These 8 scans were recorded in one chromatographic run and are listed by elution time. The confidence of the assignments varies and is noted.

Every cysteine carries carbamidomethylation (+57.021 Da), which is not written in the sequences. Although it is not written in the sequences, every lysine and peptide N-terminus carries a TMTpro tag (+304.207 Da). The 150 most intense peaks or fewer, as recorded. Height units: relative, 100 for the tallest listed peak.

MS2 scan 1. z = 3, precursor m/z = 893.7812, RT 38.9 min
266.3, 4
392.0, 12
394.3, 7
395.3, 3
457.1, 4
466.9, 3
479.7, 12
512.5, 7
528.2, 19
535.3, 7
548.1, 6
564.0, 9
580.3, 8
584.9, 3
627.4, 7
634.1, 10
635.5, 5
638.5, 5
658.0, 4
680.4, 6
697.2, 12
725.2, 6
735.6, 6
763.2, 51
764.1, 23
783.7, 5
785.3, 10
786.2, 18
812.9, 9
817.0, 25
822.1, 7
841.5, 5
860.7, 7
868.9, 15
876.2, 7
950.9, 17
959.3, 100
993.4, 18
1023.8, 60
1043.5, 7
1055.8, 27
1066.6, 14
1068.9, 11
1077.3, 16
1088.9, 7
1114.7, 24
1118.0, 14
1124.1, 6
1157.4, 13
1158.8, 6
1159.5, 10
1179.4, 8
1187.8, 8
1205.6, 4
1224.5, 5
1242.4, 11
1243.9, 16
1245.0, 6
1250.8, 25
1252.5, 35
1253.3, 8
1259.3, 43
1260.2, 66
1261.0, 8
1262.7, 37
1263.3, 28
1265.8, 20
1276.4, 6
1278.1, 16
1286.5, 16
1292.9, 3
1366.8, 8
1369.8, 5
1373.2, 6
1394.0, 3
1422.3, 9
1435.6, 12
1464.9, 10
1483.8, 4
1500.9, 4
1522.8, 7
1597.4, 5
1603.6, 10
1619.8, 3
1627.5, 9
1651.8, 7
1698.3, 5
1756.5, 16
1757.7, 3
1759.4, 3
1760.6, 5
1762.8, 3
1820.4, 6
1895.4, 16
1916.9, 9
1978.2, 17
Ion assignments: none
Interpretation: no confident match

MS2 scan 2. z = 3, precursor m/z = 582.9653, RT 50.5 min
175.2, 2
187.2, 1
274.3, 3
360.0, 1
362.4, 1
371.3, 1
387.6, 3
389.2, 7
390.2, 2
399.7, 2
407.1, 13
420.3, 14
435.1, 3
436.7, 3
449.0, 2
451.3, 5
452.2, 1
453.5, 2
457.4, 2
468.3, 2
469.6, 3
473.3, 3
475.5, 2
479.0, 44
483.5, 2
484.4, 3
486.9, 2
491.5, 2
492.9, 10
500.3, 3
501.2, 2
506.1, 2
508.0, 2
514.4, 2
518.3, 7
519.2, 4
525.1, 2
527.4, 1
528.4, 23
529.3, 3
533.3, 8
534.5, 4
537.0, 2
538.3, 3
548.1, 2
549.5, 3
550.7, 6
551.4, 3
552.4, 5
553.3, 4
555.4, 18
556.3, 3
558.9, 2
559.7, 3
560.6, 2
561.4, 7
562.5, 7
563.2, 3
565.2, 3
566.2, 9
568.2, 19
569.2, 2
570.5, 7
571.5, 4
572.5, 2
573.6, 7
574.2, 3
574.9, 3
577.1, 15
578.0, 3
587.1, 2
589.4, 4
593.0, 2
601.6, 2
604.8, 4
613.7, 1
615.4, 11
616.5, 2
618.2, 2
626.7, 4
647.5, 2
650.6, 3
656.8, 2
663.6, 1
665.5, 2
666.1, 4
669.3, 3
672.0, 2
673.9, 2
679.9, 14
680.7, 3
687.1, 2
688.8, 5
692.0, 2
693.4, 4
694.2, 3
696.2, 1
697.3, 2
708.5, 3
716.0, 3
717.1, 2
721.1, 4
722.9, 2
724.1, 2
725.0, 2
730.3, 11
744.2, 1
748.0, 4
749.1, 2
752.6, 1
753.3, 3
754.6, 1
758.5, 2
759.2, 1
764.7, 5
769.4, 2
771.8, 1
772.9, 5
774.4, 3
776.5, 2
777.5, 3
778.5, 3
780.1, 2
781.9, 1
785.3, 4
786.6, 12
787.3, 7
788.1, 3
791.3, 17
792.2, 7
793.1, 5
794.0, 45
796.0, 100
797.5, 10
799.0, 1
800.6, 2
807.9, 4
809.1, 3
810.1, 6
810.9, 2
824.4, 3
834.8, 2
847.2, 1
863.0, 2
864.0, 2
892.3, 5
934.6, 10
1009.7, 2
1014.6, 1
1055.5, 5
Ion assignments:
ion	m/z
y3	389.2
y3 isotope	390.2
y8++	479.0
y4	518.3
p-H2O+++	577.1
b3	589.4
b9++	615.4
y5	669.3
b10++	679.9
b11++	730.3
b5	791.3
b5 isotope	792.2
Interpretation: GLNSDSVTEETLR, carrying a sodium ion in place of a proton (+21.982 Da) at an undetermined site
Assignment confidence: fairly high, 90%
From protein: Carbamoyl-phosphate synthase [ammonia], mitochondrial (Cps1, Q8C196)

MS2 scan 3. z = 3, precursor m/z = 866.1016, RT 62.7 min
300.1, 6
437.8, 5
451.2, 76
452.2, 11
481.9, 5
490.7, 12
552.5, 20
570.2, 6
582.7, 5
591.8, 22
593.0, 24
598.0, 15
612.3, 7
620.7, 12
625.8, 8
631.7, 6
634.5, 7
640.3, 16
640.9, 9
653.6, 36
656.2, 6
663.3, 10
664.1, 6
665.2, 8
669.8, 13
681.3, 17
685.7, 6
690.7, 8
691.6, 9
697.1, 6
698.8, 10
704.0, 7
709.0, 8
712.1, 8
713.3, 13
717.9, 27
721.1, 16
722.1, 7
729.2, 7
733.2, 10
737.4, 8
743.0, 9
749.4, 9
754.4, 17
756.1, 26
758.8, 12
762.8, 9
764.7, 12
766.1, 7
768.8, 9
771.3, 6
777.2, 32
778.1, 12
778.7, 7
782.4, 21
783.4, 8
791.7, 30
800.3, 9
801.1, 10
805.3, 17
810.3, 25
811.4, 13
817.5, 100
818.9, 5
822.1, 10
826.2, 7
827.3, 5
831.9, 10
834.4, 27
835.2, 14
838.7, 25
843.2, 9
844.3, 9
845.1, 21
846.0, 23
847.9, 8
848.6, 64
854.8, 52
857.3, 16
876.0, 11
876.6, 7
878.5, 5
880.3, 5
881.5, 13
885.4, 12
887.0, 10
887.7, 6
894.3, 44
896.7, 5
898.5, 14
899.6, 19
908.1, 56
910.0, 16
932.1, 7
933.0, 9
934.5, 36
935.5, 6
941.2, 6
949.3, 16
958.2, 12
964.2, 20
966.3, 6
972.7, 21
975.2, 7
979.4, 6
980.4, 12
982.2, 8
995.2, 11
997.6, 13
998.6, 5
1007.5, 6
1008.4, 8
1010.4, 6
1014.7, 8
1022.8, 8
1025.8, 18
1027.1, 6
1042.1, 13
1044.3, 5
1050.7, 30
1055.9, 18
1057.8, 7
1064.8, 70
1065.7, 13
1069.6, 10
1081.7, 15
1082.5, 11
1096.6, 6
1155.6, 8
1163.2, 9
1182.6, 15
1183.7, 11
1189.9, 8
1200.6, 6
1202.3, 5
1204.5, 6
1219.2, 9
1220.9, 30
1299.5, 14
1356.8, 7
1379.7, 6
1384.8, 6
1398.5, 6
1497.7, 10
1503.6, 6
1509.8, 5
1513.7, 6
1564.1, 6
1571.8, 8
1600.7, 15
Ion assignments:
ion	m/z
y1	451.2
y1 isotope	452.2
y2	552.5
y3	653.6
y4	782.4
y4 isotope	783.4
b5	805.3
y13++	831.9
b14-H2O++	848.6
b14++	857.3
y14++	896.7
b15++	908.1
b6	934.5
b6 isotope	935.5
b16++ or y16-H2O++	972.7
y6	997.6
y6 isotope	998.6
b18-H2O++	1064.8
b7	1081.7
y8	1155.6
b8	1182.6
b8 isotope	1183.7
y10	1299.5
b10	1384.8
Interpretation: SENGLEFTS[Formyl]SGSANTETTK
Assignment confidence: low, 40%
Next best: SENGLEFTSS[Formyl]GSANTETTK [very low, 25%]; SENGLEFTSSGS[Formyl]ANTETTK [very low, 20%]
From protein: Non-selective voltage-gated ion channel VDAC1 (Vdac1, Q60932)

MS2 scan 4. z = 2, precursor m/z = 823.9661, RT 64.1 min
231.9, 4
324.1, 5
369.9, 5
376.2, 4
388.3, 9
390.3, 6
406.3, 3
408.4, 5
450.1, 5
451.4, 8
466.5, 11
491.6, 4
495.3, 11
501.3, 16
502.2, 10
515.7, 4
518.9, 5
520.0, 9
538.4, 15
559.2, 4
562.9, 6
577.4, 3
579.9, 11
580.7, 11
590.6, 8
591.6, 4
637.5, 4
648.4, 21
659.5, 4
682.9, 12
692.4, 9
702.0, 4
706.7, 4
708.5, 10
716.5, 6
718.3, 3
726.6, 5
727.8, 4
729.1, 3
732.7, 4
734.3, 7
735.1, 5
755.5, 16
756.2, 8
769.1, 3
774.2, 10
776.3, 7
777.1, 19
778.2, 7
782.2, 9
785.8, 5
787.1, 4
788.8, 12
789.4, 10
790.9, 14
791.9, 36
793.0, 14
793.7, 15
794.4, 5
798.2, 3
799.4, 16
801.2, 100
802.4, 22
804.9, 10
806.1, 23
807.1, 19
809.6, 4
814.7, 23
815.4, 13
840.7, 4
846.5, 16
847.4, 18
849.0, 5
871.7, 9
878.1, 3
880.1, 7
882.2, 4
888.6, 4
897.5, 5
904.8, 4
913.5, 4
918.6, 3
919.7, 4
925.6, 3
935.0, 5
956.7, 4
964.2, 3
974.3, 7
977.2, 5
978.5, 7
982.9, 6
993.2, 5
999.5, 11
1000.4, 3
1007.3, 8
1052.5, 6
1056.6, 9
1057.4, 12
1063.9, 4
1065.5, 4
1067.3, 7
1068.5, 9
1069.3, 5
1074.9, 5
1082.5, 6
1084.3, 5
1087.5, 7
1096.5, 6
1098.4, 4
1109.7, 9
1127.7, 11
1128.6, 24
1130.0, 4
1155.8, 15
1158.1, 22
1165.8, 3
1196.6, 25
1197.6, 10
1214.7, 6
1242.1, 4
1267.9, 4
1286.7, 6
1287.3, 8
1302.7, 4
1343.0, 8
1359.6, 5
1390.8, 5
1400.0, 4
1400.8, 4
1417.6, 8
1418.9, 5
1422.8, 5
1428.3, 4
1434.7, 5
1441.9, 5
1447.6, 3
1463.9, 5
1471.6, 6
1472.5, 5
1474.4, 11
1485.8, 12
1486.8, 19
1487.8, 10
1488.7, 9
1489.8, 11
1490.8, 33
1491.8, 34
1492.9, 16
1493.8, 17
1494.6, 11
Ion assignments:
ion	m/z
b1	406.3
y1	451.4
b2-H2O	501.3
y2	538.4
b3	648.4
b5	847.4
y6	999.5
y6 isotope	1000.4
b7	1109.7
y7	1128.6
b8	1196.6
b8 isotope	1197.6
Interpretation: TIEQAS[Formyl]FSK
Assignment confidence: low, 40%

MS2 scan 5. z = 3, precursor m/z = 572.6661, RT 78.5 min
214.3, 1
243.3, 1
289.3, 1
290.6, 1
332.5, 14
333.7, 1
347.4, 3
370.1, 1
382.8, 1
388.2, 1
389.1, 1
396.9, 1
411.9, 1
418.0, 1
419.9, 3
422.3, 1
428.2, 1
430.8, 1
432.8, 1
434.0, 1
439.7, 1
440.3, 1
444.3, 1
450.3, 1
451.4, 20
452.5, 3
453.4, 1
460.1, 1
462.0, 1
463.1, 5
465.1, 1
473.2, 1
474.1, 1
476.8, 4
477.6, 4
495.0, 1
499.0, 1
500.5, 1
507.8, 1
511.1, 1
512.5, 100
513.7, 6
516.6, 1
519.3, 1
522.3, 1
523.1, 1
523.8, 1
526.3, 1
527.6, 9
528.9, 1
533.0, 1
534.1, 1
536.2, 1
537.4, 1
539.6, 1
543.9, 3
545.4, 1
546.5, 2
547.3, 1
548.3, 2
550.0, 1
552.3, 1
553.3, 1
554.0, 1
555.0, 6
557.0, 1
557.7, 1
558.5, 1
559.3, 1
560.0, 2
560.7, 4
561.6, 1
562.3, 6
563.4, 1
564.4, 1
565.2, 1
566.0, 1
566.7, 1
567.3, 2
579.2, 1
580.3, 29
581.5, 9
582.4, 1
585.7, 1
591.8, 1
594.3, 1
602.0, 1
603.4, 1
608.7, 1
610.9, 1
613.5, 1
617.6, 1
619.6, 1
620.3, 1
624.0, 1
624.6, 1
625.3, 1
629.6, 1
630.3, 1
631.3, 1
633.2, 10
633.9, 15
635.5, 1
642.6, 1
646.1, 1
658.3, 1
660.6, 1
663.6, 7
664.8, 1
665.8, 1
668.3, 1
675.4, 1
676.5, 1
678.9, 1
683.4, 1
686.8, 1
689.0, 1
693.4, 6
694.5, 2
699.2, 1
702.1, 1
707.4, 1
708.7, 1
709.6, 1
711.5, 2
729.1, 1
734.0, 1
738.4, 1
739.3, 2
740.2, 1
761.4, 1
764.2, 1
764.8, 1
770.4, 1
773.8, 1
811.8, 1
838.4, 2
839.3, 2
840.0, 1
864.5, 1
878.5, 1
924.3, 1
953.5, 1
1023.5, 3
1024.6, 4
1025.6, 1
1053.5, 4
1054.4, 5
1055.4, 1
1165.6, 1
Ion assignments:
ion	m/z
y3++	347.4
b5++	419.9
y1	451.4
y1 isotope	452.5
b6++	476.8
b7++	512.5
b8-H2O++	560.0
y2	580.3
y2 isotope	581.5
b9++ or y9-H2O++	633.2
y3	693.4
y3 isotope	694.5
a4	711.5
b7	1023.5
Interpretation: T[Formyl]AAYVNAIEK
Assignment confidence: low, 50%

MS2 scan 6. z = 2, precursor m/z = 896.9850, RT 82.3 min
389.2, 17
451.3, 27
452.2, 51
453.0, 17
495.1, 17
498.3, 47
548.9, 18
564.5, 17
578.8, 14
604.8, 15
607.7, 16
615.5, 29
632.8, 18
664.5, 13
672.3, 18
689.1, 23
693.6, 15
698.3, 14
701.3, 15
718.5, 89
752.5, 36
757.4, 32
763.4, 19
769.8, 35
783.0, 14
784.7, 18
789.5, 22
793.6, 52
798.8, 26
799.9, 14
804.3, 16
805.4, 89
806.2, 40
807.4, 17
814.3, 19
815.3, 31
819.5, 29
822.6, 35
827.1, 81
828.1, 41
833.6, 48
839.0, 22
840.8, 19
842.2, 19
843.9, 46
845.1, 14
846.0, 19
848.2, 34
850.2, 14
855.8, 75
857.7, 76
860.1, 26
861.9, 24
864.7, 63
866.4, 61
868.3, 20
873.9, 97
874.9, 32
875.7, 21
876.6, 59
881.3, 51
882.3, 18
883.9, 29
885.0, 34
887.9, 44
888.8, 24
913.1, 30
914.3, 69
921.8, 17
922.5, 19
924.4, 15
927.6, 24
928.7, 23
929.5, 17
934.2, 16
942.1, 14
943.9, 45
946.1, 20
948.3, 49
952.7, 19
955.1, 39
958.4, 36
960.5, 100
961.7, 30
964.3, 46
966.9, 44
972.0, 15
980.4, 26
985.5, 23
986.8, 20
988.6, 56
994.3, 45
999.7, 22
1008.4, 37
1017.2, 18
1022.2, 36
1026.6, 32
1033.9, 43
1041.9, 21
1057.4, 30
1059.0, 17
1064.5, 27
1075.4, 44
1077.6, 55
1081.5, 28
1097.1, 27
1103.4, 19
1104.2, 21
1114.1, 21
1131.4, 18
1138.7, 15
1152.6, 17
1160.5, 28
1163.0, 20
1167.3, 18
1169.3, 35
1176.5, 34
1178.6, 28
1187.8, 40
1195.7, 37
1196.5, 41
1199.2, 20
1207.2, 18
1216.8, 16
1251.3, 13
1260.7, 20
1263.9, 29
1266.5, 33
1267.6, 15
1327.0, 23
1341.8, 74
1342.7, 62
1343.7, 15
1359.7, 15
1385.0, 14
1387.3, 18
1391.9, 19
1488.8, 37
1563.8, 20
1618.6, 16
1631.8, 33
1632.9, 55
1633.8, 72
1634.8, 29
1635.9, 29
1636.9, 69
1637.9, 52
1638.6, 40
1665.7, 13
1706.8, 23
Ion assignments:
ion	m/z
y1	451.3
b1	452.2
y2	564.5
b2	615.5
y4	718.5
y5	833.6
p-H2O++	887.9
b5	960.5
b5 isotope	961.7
y7	1077.6
y8	1178.6
y9	1341.8
Interpretation: FYTEDS[Formyl]PGLK
Assignment confidence: fairly high, 90%
Molecular formula: C70[13C]14H127N13[15N]4O25; Precursor mass error: +0.8 ppm; From protein: Protein transport protein Sec61 subunit beta (Sec61b, Q9CQS8); Order not shown by the fragments: E4-D5, P7-G8

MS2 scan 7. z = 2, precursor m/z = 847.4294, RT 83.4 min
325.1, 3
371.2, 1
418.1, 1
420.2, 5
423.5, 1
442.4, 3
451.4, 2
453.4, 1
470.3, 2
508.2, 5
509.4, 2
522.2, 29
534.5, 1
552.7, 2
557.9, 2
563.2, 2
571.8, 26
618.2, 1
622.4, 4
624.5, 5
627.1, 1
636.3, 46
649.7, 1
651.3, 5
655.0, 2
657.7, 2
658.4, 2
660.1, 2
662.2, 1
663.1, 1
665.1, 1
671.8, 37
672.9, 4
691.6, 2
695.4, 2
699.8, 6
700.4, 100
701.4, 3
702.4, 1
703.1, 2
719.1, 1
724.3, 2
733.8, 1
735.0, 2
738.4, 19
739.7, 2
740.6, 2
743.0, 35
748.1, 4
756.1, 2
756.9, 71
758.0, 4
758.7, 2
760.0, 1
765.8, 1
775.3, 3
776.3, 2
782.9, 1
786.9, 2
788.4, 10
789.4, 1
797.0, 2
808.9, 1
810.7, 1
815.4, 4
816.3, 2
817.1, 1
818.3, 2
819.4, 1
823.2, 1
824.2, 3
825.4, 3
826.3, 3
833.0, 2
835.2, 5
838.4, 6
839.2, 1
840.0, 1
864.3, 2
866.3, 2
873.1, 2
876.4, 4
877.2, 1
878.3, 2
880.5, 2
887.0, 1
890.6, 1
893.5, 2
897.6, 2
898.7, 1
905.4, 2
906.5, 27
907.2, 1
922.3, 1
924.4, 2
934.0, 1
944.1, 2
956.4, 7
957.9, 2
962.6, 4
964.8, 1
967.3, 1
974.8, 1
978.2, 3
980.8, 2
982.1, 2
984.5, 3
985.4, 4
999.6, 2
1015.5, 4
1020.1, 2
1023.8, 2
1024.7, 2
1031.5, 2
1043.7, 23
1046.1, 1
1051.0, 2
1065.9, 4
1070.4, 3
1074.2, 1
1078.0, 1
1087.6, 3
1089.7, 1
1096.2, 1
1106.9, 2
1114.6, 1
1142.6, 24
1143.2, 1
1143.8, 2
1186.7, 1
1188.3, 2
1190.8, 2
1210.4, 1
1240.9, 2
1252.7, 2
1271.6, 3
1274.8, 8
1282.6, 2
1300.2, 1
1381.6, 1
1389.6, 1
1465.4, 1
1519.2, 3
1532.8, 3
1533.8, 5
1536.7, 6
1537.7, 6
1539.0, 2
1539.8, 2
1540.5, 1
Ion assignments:
ion	m/z
b1	420.2
b7++	522.2
b8++	571.8
b9++	636.3
y6	651.3
b10++	671.8
b11++	700.4
b4	738.4
b12++	756.9
y7	788.4
y7 isotope	789.4
b5-NH3	818.3
b5-NH3 isotope	819.4
b6	906.5
y9	956.4
a7	1015.5
b8	1142.6
b9	1271.6
Interpretation: DGFNPAHVEAGLY
Assignment confidence: high, 99%
Molecular formula: C71[13C]7H113N17[15N]2O23; Precursor mass error: +0.6 ppm; Order not shown by the fragments: G2-N4, P5-A6

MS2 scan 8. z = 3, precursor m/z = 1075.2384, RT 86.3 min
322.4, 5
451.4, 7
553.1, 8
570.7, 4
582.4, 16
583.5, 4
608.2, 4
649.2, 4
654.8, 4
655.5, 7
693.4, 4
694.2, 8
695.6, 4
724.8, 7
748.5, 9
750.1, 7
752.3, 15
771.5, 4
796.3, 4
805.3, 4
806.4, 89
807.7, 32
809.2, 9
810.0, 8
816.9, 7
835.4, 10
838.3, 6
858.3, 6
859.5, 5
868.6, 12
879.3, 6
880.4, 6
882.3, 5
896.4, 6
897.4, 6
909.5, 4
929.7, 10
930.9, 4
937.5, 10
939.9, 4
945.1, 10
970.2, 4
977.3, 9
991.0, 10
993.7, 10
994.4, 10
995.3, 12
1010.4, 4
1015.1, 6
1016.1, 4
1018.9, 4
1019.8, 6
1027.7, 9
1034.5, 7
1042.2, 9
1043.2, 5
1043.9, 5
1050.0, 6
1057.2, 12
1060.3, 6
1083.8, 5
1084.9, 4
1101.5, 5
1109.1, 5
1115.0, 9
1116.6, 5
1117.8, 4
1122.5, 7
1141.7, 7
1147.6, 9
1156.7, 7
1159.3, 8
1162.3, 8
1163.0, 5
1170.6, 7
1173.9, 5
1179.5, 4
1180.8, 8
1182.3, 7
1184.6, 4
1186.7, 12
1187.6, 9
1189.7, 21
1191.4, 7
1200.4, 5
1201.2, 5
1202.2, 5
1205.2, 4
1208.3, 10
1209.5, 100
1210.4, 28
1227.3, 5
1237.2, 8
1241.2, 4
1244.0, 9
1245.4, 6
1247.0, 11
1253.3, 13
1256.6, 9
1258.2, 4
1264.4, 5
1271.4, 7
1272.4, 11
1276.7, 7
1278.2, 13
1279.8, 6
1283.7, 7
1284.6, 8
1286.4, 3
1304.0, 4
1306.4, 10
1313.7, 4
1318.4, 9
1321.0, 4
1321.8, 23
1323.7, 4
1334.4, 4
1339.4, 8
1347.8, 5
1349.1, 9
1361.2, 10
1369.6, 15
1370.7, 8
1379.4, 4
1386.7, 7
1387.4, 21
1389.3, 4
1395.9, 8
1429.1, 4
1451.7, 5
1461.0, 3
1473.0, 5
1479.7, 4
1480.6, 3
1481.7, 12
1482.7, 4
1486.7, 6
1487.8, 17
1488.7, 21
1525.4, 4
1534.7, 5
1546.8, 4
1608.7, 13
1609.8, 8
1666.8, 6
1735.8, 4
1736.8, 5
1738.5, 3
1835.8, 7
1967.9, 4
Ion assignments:
ion	m/z
y4	582.4
y4 isotope	583.5
b4	693.4
y6	752.3
b5	806.4
y7	809.2
y17++	868.6
y8	880.4
y9	937.5
y10-NH3	977.3
y10	994.4
y20++	1018.9
b19++	1115.0
y11	1141.7
b9	1186.7
b9 isotope	1187.6
y24++	1209.5
y26++	1339.4
y13	1369.6
y13 isotope	1370.7
y27++	1395.9
b12	1487.8
y17	1735.8
y17 isotope	1736.8
Interpretation: GALFLPPGEGPFPGVIDLFGGAGGLMEFR isolated at M+1
Assignment confidence: high, 99%
Molecular formula: C146[13C]7H229N33[15N]2O39S; From protein: Bile acid-CoA:amino acid N-acyltransferase (Baat, Q91X34); Order not shown by the fragments: G1-A2, P6-E9, G10-F12, P13-I16, D17-L18, G24-L25, M26-R29

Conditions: Source organism: Mus musculus. enzyme=trypsin. These are CID spectra acquired on Orbitrap Eclipse. Fragment tolerance: 0.5 m/z.